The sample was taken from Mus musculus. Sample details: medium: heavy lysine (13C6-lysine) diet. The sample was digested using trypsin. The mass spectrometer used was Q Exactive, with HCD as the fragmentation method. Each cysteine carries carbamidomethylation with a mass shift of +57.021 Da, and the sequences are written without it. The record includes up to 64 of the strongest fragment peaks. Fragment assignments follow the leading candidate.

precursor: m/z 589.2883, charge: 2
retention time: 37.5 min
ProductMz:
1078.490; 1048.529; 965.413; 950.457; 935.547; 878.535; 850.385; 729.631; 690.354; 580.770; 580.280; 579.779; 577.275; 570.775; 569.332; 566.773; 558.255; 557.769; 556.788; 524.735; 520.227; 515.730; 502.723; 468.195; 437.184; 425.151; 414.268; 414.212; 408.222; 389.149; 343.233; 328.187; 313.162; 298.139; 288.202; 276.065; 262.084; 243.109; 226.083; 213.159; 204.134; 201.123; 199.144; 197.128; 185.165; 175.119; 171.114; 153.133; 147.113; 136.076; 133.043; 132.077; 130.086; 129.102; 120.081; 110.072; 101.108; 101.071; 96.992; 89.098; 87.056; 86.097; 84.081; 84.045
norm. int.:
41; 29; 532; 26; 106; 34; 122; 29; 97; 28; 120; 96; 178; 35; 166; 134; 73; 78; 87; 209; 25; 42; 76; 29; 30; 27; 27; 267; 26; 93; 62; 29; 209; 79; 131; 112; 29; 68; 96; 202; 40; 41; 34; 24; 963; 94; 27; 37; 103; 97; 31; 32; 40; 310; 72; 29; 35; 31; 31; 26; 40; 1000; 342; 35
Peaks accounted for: imm L/I at 86.097, a2 at 185.165, y7 at 965.413, y3 at 414.212, y2 at 313.162, b2 at 213.159, y4 at 577.275, y6 at 850.385, p-18^2 at 580.280, DC internal at 276.065, y5 at 690.354, imm Y at 136.076, IDC internal at 389.149, y8 at 1078.490, y1 at 153.133, imm C(cam) at 133.043, CLY internal at 437.184, b3 at 328.187, TC internal at 262.084, p-17^2 at 580.770, YTC internal at 425.151
Top candidate: VIDCLYTCK[Label:13C(6)], confident, 99%
Error: +0.5 ppm
Intensity explained: 57%
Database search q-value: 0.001
Residues whose order the peaks leave open: none